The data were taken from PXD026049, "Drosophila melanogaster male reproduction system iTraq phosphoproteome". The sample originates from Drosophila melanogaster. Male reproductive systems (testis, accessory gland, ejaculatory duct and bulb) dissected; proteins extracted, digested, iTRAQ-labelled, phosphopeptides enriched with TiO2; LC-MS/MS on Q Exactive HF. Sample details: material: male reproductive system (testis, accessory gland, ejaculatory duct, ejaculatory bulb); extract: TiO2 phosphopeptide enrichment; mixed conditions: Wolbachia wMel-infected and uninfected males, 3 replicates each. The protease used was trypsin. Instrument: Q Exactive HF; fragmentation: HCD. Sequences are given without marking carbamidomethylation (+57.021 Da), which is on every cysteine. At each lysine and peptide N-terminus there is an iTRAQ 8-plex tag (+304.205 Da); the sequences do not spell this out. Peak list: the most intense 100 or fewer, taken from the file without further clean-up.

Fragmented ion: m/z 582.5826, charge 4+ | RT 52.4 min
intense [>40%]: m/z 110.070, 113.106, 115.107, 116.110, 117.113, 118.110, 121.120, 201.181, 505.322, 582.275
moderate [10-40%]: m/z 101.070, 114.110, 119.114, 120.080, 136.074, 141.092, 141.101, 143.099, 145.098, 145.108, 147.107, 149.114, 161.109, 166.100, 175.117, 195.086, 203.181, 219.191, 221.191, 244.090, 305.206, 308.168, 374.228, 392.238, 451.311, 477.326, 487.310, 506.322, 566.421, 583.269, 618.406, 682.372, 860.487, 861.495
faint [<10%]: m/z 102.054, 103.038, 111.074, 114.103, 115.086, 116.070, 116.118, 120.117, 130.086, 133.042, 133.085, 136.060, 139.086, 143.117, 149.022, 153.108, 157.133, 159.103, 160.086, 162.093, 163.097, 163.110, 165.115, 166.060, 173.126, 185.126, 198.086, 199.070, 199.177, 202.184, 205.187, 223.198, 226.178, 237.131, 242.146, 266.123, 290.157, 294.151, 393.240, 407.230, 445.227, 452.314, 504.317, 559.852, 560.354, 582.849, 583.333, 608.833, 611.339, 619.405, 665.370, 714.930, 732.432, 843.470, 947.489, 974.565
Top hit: SLIADGLVHGIHQACK - 0.99
PTMs: only the fixed ones
Calculated mass: 2326.3041 Da
From protein: Small ribosomal subunit protein eS12 (RpS12, P80455)
Protein's organism: Drosophila melanogaster
Observed mass: 2326.301 Da
Order not fixed by the main ion series: A4-G6, V8-I11, H12-Q13
Identified fragments: imm Q 101.070, imm H 110.070, imm H iso1 111.074, reporter ion 113.106, reporter ion 114.103, reporter ion 114.110, reporter ion 115.107, reporter ion 116.110, reporter ion 116.118, reporter ion 117.113, reporter ion 118.110, reporter ion 119.114, reporter ion 120.117, reporter ion 121.120, imm C(cam) 133.042, ADG internal 244.090, VHG internal 294.151, intact tag 305.206, HGI internal 308.168, b(1) 392.238, b(1) iso1 393.240, GLVH internal 407.230, HGIH internal 445.227, y(1) 451.311, y(1) iso1 452.314, a(2) 477.326, b(2)-H2O 487.310, b(2) 505.322, b(2) iso1 506.322, y(2) 611.339, b(3) 618.406, b(3) iso1 619.405, y(3) 682.372, b(6)-H2O 843.470, b(6) 861.495, y(5) 947.489, b(7) 974.565